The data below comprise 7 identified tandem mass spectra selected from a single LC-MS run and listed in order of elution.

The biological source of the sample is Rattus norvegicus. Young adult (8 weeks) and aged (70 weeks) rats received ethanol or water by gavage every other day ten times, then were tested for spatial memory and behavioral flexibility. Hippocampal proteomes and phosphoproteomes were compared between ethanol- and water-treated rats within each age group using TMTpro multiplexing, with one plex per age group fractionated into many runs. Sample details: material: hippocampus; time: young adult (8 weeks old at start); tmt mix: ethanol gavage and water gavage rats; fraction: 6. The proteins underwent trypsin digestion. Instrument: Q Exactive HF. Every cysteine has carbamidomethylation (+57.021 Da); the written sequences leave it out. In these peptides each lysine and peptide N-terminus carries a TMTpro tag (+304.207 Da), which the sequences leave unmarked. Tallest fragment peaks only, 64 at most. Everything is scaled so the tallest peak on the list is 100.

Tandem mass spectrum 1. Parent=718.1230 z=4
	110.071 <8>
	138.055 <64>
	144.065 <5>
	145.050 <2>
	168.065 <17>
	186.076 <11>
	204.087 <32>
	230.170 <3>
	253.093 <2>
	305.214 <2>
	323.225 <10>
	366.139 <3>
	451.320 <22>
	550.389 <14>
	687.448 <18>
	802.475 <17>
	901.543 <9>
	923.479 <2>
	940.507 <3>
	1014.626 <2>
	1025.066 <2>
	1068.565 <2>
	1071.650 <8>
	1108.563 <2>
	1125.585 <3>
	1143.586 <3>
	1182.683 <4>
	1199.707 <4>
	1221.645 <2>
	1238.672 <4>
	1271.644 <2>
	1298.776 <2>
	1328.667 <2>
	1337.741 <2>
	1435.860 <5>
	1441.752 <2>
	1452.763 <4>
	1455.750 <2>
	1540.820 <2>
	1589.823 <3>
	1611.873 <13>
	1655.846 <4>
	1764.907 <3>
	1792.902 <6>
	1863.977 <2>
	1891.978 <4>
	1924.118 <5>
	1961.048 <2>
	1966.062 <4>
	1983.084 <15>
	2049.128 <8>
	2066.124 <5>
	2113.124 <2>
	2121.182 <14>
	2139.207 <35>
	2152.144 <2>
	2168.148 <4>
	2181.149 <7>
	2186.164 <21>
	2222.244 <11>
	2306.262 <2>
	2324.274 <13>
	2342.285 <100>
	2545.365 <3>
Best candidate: TN[Glycan:HexNAc2Hex2]SSFVQGLVDHVK
Assignment confidence: 0.90
Close rivals: none
Chemical formula: C111[13C]14H203N23[15N]4O48
Bonds covered: 9 of 13
From protein: Prosaposin (Psap, P10960)
Residues whose order the peaks leave open: T1-F5
Fragment annotation: 110.071 -> H immonium | 138.055 -> ox HexNAc fragment | 144.065 -> ox HexNAc fragment | 168.065 -> ox HexNAc-2H2O | 186.076 -> ox HexNAc-H2O | 204.087 -> ox HexNAc | 253.093 -> internal-DH | 305.214 -> intact tag | 366.139 -> ox HexHexNAc | 451.320 -> y1 | 550.389 -> y2 | 687.448 -> y3 | 802.475 -> y4 | 901.543 -> y5 | 923.479 -> b6-NH3 | 940.507 -> b6 | 1014.626 -> y6 | 1068.565 -> b7 | 1071.650 -> y7 | 1108.563 -> b8-NH3 | 1125.585 -> b8 | 1182.683 -> y8-NH3 | 1199.707 -> y8 | 1221.645 -> b9-NH3 | 1238.672 -> b9 | 1298.776 -> y9 | 1337.741 -> b10 | 1452.763 -> b11 | 1589.823 -> b12 | 2139.207 -> Y0 | 2342.285 -> Y1 | 2545.365 -> Y2

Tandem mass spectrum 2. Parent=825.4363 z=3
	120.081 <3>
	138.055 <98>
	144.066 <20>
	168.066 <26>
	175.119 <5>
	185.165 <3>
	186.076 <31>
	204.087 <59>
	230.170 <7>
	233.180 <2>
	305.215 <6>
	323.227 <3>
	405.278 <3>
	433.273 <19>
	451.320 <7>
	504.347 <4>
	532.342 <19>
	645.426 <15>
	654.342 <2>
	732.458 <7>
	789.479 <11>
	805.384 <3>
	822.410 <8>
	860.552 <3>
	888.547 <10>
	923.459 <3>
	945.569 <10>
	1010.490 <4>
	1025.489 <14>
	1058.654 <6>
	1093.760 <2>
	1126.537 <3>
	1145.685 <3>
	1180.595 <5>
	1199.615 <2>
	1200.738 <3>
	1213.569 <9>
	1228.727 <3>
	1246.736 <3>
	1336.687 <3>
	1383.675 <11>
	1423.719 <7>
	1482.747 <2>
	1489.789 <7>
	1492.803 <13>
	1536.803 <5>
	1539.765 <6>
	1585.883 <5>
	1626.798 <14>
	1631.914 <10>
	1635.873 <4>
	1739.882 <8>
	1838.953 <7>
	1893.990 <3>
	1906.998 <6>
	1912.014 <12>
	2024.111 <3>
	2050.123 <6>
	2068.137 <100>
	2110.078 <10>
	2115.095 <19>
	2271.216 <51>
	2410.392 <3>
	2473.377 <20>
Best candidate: QVISGVGISTPQYSTAR and O-linked sugar of composition HexNAc2 (+406.159 Da), position not fixed by the fragments
Assignment confidence: 0.90
Close rivals: none
Fragment annotation: 138.055 -> ox HexNAc fragment | 144.066 -> ox HexNAc fragment | 168.066 -> ox HexNAc-2H2O | 175.119 -> y1 | 186.076 -> ox HexNAc-H2O | 204.087 -> ox HexNAc | 305.215 -> intact tag | 405.278 -> a1 | 433.273 -> b1 | 504.347 -> a2 | 532.342 -> b2 | 645.426 -> b3 | 732.458 -> b4 | 789.479 -> b5 | 805.384 -> y7-NH3 | 822.410 -> y7 | 860.552 -> a6 | 888.547 -> b6 | 923.459 -> y8 | 945.569 -> b7 | 1010.490 -> y9 | 1058.654 -> b8 | 1145.685 -> b9 | 1180.595 -> y11 | 1228.727 -> b10-H2O | 1246.736 -> b10 | 1336.687 -> y13 | 1423.719 -> y14 | 1536.803 -> y15 | 1635.873 -> y16 | 2068.137 -> Y0 | 2271.216 -> Y1

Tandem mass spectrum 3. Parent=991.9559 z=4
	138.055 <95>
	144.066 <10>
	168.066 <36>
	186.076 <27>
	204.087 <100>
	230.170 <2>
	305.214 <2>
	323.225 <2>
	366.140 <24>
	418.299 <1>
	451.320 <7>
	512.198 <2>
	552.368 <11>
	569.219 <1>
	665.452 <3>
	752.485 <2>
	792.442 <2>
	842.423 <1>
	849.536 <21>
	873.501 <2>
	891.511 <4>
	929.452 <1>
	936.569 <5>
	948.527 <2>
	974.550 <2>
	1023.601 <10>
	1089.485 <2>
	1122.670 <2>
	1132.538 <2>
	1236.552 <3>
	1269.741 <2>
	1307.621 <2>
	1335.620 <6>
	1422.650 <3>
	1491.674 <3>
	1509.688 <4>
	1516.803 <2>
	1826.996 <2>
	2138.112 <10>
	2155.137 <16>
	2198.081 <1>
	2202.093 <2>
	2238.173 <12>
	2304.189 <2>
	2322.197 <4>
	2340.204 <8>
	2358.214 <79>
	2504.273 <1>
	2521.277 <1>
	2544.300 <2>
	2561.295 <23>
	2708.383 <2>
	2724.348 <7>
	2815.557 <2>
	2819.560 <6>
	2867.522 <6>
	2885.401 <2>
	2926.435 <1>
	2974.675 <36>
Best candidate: GN[Glycan:HexNAc5Hex4Fuc1]YSCFVSSPSITK
Assignment confidence: 0.90
Close rivals: none
Chemical formula: C153[13C]14H268N24[15N]4O78S
Bonds covered: 10 of 13
From protein: Contactin-1 (Cntn1, Q63198)
Residues whose order the peaks leave open: G1-Y3, S4-C5
Fragment annotation: 138.055 -> ox HexNAc fragment | 144.066 -> ox HexNAc fragment | 168.066 -> ox HexNAc-2H2O | 186.076 -> ox HexNAc-H2O | 204.087 -> ox HexNAc | 305.214 -> intact tag | 366.140 -> ox HexHexNAc | 451.320 -> y1 | 512.198 -> ox HexHexNAcFuc | 552.368 -> y2 | 665.452 -> y3 | 752.485 -> y4 | 849.536 -> y5 | 936.569 -> y6 | 1023.601 -> y7 | 1122.670 -> y8 | 1132.538 -> b7 | 1269.741 -> y9 | 1516.803 -> y11 | 2155.137 -> Y0 | 2358.214 -> Y1 | 2504.273 -> Y1+Fuc | 2561.295 -> Y2 | 2885.401 -> Y4

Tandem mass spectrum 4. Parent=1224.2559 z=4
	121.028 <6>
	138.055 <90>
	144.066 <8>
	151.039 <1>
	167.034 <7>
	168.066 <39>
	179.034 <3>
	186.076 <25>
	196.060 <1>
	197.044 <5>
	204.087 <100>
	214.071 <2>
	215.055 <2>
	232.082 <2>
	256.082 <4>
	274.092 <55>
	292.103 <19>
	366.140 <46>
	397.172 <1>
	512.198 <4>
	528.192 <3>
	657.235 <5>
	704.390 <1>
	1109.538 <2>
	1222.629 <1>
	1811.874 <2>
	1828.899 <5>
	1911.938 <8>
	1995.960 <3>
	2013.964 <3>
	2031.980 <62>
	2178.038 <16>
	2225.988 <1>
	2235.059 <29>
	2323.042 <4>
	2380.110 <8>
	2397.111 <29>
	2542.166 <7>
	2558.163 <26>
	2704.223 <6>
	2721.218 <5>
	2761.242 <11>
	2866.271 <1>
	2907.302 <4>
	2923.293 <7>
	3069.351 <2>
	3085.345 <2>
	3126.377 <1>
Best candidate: ENGVFEEISNSSGR carrying about 3065 Da of N-glycan of unsettled composition
Assignment confidence: 0.90
Close rivals: none
Fragment annotation: 138.055 -> ox HexNAc fragment | 144.066 -> ox HexNAc fragment | 168.066 -> ox HexNAc-2H2O | 186.076 -> ox HexNAc-H2O | 204.087 -> ox HexNAc | 274.092 -> ox NeuAc-H2O | 292.103 -> ox NeuAc | 366.140 -> ox HexHexNAc | 512.198 -> ox HexHexNAcFuc | 528.192 -> ox Hex2HexNAc | 657.235 -> ox HexHexNAcNeuAc | 704.390 -> b4 | 1109.538 -> b7 | 1222.629 -> b8 | 1828.899 -> Y0 | 2031.980 -> Y1 | 2178.038 -> Y1+Fuc | 2235.059 -> Y2 | 2397.111 -> Y3 | 2721.218 -> Y5

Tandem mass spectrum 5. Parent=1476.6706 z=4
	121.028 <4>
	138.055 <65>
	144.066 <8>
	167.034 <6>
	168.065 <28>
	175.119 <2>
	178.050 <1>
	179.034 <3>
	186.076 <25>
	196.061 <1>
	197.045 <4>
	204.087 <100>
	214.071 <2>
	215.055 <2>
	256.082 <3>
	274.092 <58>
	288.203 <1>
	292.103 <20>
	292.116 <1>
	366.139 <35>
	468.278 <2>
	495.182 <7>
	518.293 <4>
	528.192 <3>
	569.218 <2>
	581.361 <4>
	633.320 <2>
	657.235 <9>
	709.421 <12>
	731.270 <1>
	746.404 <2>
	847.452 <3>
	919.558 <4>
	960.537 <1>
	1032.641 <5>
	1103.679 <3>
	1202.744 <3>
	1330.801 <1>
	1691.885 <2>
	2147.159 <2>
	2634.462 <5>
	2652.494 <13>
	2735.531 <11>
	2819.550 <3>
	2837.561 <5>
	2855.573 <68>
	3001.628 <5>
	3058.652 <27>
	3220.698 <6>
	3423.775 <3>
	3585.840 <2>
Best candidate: YLQPLLAVQFTN[Glycan:HexNAc7Hex5Fuc1NeuAc3]LTLDTEIR
Assignment confidence: 0.90
Close rivals: none
Chemical formula: C241[13C]7H401N37[15N]2O123
Bonds covered: 15 of 19
From protein: Sodium/potassium-transporting ATPase subunit beta-1 (Atp1b1, P07340)
Residues whose order the peaks leave open: P4-L5, F10-N12, T17-E18
Fragment annotation: 138.055 -> ox HexNAc fragment | 144.066 -> ox HexNAc fragment | 168.065 -> ox HexNAc-2H2O | 175.119 -> y1 | 186.076 -> ox HexNAc-H2O | 204.087 -> ox HexNAc | 274.092 -> ox NeuAc-H2O | 288.203 -> y2 | 292.103 -> ox NeuAc | 366.139 -> ox HexHexNAc | 468.278 -> b1 | 518.293 -> y4 | 528.192 -> ox Hex2HexNAc | 581.361 -> b2 | 633.320 -> y5 | 657.235 -> ox HexHexNAcNeuAc | 709.421 -> b3 | 746.404 -> y6 | 847.452 -> y7 | 919.558 -> b5 | 960.537 -> y8 | 1032.641 -> b6 | 1103.679 -> b7 | 1202.744 -> b8 | 1330.801 -> b9 | 1691.885 -> Y4^2 | 2652.494 -> Y0 | 2855.573 -> Y1 | 3001.628 -> Y1+Fuc | 3058.652 -> Y2 | 3220.698 -> Y3

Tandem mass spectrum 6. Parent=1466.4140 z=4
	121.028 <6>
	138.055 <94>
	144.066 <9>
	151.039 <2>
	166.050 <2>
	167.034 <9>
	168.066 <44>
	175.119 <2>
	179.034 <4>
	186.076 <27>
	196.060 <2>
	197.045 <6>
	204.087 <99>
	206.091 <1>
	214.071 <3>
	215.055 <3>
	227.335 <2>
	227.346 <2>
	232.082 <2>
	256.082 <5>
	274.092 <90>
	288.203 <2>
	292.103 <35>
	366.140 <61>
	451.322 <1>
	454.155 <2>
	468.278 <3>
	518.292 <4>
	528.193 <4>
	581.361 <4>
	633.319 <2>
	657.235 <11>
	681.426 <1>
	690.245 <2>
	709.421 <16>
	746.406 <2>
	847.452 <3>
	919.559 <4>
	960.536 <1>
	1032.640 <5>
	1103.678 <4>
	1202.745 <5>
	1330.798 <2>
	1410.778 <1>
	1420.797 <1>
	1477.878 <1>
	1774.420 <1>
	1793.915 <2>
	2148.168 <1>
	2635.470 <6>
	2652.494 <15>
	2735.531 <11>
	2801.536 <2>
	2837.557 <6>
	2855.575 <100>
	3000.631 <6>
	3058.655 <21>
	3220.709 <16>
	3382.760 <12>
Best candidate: YLQPLLAVQFTNLTLDTEIR with an N-glycan of about 3210 Da, composition not settled
Assignment confidence: 0.90
Close rivals: none
Fragment annotation: 138.055 -> ox HexNAc fragment | 144.066 -> ox HexNAc fragment | 168.066 -> ox HexNAc-2H2O | 175.119 -> y1 | 186.076 -> ox HexNAc-H2O | 204.087 -> ox HexNAc | 274.092 -> ox NeuAc-H2O | 288.203 -> y2 | 292.103 -> ox NeuAc | 366.140 -> ox HexHexNAc | 468.278 -> b1 | 518.292 -> y4 | 528.193 -> ox Hex2HexNAc | 581.361 -> b2 | 633.319 -> y5 | 657.235 -> ox HexHexNAcNeuAc | 681.426 -> a3 | 709.421 -> b3 | 746.406 -> y6 | 847.452 -> y7 | 919.559 -> b5 | 960.536 -> y8 | 1032.640 -> b6 | 1103.678 -> b7 | 1202.745 -> b8 | 1330.798 -> b9 | 1477.878 -> b10 | 2652.494 -> Y0 | 2855.575 -> Y1 | 3058.655 -> Y2 | 3220.709 -> Y3 | 3382.760 -> Y4

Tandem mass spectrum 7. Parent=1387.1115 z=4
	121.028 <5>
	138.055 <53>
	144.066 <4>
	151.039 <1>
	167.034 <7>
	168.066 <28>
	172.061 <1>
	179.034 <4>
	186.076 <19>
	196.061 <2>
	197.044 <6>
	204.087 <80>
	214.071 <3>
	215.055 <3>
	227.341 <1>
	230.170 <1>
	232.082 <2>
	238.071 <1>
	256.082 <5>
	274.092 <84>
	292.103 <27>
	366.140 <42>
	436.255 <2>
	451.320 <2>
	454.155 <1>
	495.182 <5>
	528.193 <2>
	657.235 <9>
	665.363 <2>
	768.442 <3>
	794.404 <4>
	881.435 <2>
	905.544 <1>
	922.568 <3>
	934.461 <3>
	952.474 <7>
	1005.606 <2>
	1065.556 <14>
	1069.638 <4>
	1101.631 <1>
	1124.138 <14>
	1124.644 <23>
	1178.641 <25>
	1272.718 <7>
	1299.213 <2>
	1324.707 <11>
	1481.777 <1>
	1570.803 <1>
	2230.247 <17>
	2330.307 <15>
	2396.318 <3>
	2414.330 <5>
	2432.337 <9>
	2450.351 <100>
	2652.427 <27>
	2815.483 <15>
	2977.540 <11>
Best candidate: MTQESALIFPFLNK carrying about 3298 Da of N-glycan of unsettled composition
Assignment confidence: 0.90
Close rivals: none
Fragment annotation: 138.055 -> ox HexNAc fragment | 144.066 -> ox HexNAc fragment | 168.066 -> ox HexNAc-2H2O | 186.076 -> ox HexNAc-H2O | 204.087 -> ox HexNAc | 274.092 -> ox NeuAc-H2O | 292.103 -> ox NeuAc | 366.140 -> ox HexHexNAc | 436.255 -> b1 | 451.320 -> y1 | 528.193 -> ox Hex2HexNAc | 657.235 -> ox HexHexNAcNeuAc | 665.363 -> b3 | 794.404 -> b4 | 881.435 -> b5 | 905.544 -> y5-NH3 | 922.568 -> y5 | 934.461 -> b6-H2O | 952.474 -> b6 | 1065.556 -> b7 | 1069.638 -> y6 | 1124.138 -> Y0^2 | 1124.644 -> Y0^2 13C | 1178.641 -> b8 | 2450.351 -> Y1 | 2815.483 -> Y3 | 2977.540 -> Y4